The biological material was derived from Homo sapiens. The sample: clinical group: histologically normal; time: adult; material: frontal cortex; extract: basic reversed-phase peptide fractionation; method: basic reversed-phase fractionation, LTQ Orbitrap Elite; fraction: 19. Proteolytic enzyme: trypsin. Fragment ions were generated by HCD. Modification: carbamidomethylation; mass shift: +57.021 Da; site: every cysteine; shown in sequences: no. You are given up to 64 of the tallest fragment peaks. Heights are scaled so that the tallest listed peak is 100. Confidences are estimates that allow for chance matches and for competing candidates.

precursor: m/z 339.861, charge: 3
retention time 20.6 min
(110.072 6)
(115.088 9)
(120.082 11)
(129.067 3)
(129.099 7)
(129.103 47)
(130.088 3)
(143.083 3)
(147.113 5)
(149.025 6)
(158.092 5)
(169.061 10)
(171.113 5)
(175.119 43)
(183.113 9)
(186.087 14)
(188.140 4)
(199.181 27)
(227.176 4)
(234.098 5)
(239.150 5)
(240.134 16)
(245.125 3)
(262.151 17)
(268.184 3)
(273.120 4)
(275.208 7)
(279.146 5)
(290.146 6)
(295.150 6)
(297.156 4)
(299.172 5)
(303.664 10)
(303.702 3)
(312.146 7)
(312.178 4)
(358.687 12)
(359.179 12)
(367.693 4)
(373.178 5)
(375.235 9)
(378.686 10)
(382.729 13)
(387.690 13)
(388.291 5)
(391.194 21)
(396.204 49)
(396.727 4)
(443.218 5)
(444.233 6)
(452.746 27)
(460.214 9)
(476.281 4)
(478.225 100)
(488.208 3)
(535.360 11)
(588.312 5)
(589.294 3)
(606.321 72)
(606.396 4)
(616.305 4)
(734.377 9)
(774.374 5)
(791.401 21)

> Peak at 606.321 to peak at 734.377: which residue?
Peak-to-peak difference 128.056; matches glutamine (Q), residue mass 128.059.

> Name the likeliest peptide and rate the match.
ILGQKSTDR
Confidence in the match: 0.99

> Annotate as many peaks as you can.
y1-NH3 (158.09), internal LG (171.11), y1 (175.12), internal GQ (186.09), a2 (199.18), b2 (227.18), y2-NH3 (273.12), y2 (290.15), y5-NH3^2+ (295.15), internal LGQ (299.17), y5^2+ (303.66), y6-H2O^2+ (358.69), y6-NH3^2+ (359.18), y6^2+ (367.69), y7-NH3^2+ (387.69), y3 (391.19), y7^2+ (396.20), y8-NH3^2+ (444.23), y8^2+ (452.75), y4-H2O (460.21), y4 (478.23), y5-H2O (588.31), y5-NH3 (589.29), y5 (606.32), y6 (734.38), y7-NH3 (774.37), y7 (791.40)

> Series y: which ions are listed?
y1, y2, y3, y4, y5, y6, y7 and y8.

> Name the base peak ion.
mz=478.225; ion=y4; description=the last 4 residues (STDR), charge 1+